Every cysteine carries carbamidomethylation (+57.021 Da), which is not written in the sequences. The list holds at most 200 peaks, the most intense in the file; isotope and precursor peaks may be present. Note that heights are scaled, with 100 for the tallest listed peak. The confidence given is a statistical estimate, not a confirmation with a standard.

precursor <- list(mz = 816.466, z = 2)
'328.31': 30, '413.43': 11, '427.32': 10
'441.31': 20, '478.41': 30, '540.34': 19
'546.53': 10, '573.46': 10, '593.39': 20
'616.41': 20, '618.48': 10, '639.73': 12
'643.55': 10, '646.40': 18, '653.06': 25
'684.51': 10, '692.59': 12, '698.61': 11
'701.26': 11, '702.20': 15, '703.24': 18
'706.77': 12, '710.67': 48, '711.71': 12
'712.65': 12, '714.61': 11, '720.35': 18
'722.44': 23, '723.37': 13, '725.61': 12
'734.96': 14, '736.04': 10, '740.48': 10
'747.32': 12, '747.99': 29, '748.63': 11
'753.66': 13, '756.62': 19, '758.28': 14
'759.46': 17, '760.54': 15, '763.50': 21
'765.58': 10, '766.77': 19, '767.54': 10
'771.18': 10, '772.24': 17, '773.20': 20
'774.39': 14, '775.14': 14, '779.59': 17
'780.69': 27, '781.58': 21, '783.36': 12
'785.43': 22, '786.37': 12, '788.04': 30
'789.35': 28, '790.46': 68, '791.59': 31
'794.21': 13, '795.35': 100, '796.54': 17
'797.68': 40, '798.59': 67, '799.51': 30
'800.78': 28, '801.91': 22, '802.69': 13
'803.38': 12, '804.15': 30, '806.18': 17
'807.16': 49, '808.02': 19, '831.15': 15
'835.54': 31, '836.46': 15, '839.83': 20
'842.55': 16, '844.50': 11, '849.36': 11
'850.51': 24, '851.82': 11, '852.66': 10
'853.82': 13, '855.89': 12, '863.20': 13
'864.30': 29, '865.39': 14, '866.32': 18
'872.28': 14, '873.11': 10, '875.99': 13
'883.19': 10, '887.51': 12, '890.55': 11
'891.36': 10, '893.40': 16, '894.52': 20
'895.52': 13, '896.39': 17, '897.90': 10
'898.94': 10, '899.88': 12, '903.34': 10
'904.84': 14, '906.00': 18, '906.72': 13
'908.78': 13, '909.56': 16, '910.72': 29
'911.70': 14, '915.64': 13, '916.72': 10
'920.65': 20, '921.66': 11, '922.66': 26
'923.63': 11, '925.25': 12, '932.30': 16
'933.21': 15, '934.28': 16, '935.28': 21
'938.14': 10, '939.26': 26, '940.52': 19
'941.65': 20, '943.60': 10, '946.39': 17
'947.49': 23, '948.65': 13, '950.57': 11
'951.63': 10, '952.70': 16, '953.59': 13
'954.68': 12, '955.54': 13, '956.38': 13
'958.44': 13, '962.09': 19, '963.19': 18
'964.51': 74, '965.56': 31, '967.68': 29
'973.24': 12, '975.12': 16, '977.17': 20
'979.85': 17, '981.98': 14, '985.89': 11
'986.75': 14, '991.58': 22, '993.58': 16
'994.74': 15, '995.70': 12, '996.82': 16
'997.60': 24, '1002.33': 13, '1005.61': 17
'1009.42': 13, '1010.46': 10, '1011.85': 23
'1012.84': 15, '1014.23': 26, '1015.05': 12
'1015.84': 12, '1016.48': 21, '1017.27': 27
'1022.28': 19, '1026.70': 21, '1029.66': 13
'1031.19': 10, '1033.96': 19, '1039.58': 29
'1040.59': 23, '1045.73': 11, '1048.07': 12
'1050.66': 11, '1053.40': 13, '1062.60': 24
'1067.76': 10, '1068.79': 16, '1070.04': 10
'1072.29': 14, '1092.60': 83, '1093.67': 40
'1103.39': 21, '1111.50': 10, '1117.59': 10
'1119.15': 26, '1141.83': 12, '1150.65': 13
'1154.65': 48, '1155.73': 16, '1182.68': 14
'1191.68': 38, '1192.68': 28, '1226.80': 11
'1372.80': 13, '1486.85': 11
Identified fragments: 478.41 [y4]; 593.39 [y5 +D]; 722.44 [y6 +E]; 835.54 [y7 +I]; 964.51 [y8 +E]; 1092.60 [y9 +K]; 1191.68 [y10 +V]; 710.67 [y12++ +DI]; 328.31 [b3 +VLD]; 441.31 [b4 +I]; 540.34 [b5 +V]; 797.68 [b7 +KE]; 910.72 [b8 +I]; 1039.58 [b9 +E]; 1154.65 [b10 +D]; 1372.80 [b12 +AF]; 807.16 [prec-H2O++]; 723.37 [y6 iso1]; 836.46 [y7 iso1]; 911.70 [b8 iso1]; 965.56 [y8 iso1]; 1040.59 [b9 iso1]; 1093.67 [y9 iso1]; 1155.73 [b10 iso1]; 1192.68 [y10 iso1]
Candidate: VLDIVKEIEDAFIK
Posterior probability: 99%
Close rivals: none
Share of listed intensity explained: 22%
Residues the ladder does not order: V1-L2, A11-F12, I13-K14

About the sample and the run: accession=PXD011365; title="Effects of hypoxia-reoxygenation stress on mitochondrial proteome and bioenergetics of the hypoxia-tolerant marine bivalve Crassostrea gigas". Taxonomy: Magallana gigas. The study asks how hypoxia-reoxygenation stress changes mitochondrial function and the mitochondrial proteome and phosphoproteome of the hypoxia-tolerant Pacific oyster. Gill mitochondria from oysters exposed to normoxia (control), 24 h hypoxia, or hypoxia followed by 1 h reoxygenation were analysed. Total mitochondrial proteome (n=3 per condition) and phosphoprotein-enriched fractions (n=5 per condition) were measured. Recorded for this sample: material: gill mitochondria; extract: phosphoprotein-enriched mitochondrial proteins. Protein cleavage by trypsin. MS2 resolution: low (0.5 m/z tolerance).